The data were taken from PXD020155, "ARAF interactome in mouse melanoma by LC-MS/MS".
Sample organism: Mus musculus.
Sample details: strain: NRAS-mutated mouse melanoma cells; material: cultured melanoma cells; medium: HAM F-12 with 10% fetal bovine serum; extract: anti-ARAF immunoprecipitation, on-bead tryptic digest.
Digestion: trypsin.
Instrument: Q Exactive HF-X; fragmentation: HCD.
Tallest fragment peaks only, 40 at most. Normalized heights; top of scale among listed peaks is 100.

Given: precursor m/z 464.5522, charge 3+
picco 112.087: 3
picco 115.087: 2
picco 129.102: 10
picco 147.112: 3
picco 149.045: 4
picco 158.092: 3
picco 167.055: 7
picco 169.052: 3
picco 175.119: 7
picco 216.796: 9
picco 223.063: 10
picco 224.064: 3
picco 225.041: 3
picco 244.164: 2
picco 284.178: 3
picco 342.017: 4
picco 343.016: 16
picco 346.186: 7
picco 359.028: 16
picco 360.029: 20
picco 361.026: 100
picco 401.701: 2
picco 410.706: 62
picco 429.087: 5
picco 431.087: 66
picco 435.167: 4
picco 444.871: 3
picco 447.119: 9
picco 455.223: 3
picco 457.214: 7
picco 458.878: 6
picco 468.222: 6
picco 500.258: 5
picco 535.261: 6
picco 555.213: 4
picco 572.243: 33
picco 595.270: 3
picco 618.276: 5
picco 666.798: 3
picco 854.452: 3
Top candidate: RGGADDERSSWR
Est. probability: 0.99
PTMs: none
Molecular formula: C55H86N22O21
Theoretical neutral mass: 1390.6338 Da
Share of listed intensity explained: 32%
Bonds covered: 6 of 11
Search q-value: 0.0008
Protein: Eukaryotic translation initiation factor 3 subunit A (Eif3a, P23116)
Protein's organism: Mus musculus
Observed mass: 1390.635 Da
Residues the ladder does not order: G2-D5, S9-W11
Matched peaks:
* 175.119 = y1
* 535.261 = y4
* 346.186 = y5(2+)
* 410.706 = y6(2+)
* 468.222 = y7(2+)
* 618.276 = y11(2+)
* 457.214 = b5
* 572.243 = b6
* 158.092 = y1-17
* 401.701 = y6-18(2+)
* 555.213 = b6-17
* 458.878 = parent-17(3+)
* 112.087 = Imm-R-17